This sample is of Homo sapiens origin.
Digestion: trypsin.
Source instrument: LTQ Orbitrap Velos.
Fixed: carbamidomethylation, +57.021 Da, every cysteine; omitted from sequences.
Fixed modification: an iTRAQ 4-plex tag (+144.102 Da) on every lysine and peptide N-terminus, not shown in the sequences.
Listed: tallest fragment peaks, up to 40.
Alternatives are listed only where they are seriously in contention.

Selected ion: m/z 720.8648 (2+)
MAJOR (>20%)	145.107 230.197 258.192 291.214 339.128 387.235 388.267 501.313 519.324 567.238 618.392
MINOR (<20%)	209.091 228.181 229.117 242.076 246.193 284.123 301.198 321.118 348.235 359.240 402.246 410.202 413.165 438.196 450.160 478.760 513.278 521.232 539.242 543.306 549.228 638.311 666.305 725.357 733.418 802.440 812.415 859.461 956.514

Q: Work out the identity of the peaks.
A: y1 +K at 291.21 | y3 +EV at 519.32 | y4 +V at 618.39 | y5 +D at 733.42 | b1 +L at 258.19 | b2 +E at 387.24 | y3-H2O at 501.31 | y6-H3PO4 at 802.44 | y7-H3PO4 at 859.46 | y8-H3PO4 at 956.51 | y8-H3PO4^2+ at 478.76 | b6-H3PO4 at 725.36 | a1 at 230.20 | a2 at 359.24 | internal VE at 229.12 | internal EPG at 284.12 | cleaved tag at 145.11

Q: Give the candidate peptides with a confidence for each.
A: LEPGS[Phospho]DVEVK (almost certain, 99%)

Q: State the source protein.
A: ATPase family AAA domain-containing protein 2B (ATAD2B, Q9ULI0), residues 1343 to 1352.

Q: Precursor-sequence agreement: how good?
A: Theoretical m/z 720.8649; mass error -0.1 ppm.

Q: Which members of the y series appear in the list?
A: y1, y3, y4 and y5.

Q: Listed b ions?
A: b1 and b2.